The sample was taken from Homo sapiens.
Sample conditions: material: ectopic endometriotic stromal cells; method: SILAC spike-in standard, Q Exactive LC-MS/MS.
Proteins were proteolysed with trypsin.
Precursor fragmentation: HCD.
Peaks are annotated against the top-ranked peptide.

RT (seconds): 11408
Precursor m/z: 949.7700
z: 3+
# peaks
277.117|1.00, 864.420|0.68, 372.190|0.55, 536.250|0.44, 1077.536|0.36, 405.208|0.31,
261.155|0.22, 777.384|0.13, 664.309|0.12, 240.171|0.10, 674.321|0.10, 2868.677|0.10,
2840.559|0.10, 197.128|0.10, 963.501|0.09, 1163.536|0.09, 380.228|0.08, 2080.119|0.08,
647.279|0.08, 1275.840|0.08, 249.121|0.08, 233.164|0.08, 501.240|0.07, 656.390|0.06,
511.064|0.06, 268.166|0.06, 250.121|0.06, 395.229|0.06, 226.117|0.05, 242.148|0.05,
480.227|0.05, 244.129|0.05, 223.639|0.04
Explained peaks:
  261.16 y2
  405.21 y4
  536.25 y5
  664.31 y6
  777.38 y7
  864.42 y8
  963.50 y9
  1077.54 y10
  244.13 y2-NH3
  647.28 y6-NH3
  242.15 int(LQ)
  249.12 int(FE-CO)
  268.17 int(PGL)
  277.12 int(FE)
Possible sequences:
#1 [Acetyl]-QIFEPGLGMEHC[Carbamidomethyl]DTLNVSLQMGSNK (0.90)
Modified residues: acetylation on the N-terminus and carbamidomethylation on C12 | Error: -5.5 ppm | Observed mass: 2846.288 Da | Stretches of unproven order: Q1-L15, G22-S23, N24-K25